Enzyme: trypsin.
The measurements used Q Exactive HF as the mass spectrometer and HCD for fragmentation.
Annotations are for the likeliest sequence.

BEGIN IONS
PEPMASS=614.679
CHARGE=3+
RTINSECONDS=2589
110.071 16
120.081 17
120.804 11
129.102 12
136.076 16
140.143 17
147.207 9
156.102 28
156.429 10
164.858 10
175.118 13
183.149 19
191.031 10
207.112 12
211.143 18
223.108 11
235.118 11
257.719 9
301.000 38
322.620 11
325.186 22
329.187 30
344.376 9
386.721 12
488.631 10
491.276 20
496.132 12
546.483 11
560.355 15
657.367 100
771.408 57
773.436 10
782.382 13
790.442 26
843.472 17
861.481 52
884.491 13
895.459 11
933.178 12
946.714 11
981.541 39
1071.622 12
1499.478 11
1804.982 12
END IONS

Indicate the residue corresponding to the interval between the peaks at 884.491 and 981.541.
The spacing of 97.050 matches proline (P), whose residue mass is 97.053.

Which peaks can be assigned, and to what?
657.367 y5, 771.408 y6, 861.481 b8, 981.541 y8, 329.187 y5(2+), 790.442 b7, 325.186 internal-PLN, 491.276 y8(2+), 183.149 internal-PL-CO, 211.143 internal-PL, 843.472 b8-H2O, 110.071 imm H, 560.355 b5, 884.491 y7, 175.118 y1, 1071.622 b10, 386.721 b7-H2O(2+), 235.118 b2

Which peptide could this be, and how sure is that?
HPVLLTEAPLNPK(lac)ANR 90%

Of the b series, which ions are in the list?
b2, b5, b7, b8 and b10.

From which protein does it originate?
Actin-5C (LOC113208730, A0A6J1SK61, Frankliniella occidentalis), residues 102 to 117 (not unique: other genes encoding it, 3).

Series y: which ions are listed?
y1, y5, y6, y7 and y8.

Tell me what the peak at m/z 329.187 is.
The signal at m/z 329.187 corresponds to y5(2+), namely the last 5 residues (PKANR), charge 2+.